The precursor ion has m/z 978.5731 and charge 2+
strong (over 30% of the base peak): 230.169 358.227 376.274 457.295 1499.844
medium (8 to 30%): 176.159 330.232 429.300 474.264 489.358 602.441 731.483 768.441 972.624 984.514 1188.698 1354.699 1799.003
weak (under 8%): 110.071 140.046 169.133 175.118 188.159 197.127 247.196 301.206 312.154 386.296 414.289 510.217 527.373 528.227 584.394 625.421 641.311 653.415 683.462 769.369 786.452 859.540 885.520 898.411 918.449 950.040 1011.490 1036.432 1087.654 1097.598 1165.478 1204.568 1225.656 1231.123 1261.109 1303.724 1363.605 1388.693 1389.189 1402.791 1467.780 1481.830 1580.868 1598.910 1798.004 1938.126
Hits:
1. [TMT6plex]-QVPVDTDLQEIIK[TMT6plex] [secure]
Calculated monoisotopic mass: 1955.1345 Da | Precursor mass error: -1.5 ppm | Explained intensity: 78% | Backbone bonds with an ion: 12 of 12 | From protein: non-specific serine/threonine protein kinase (NEMVEDRAFT_v1g241948, A7S0A9) | Observed mass: 1955.132 Da
Assignments:
m/z 376.274: y1 +K[TMT6plex]
m/z 489.358: y2 +I
m/z 602.441: y3 +I
m/z 731.483: y4 +E
m/z 859.540: y5 +Q
m/z 972.624: y6 +L
m/z 1087.654: y7 +D
m/z 1188.698: y8 +T
m/z 1303.724: y9 +D
m/z 1402.791: y10 +V
m/z 1499.844: y11 +P
m/z 1598.910: y12 +V
m/z 358.227: b1 +[TMT6plex]-Q
m/z 457.295: b2 +V
m/z 653.415: b4 +PV
m/z 768.441: b5 +D
m/z 984.514: b7 +TD
m/z 1097.598: b8 +L
m/z 1225.656: b9 +Q
m/z 1354.699: b10 +E
m/z 1467.780: b11 +I
m/z 1580.868: b12 +I
m/z 1481.830: y11-H2O
m/z 330.232: a1
m/z 429.300: a2
m/z 625.421: a4
m/z 169.133: int VP-CO
m/z 197.127: int VP
m/z 312.154: int PVD
m/z 528.227: int PVDTD
m/z 641.311: int PVDTDL
m/z 230.169: whole tag

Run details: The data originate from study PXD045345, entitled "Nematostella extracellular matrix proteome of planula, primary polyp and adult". The origin of the sample is Nematostella vectensis. The sample: material: decellularized mesoglea (extracellular matrix). Proteins were digested with trypsin. Spectra were acquired on Q Exactive.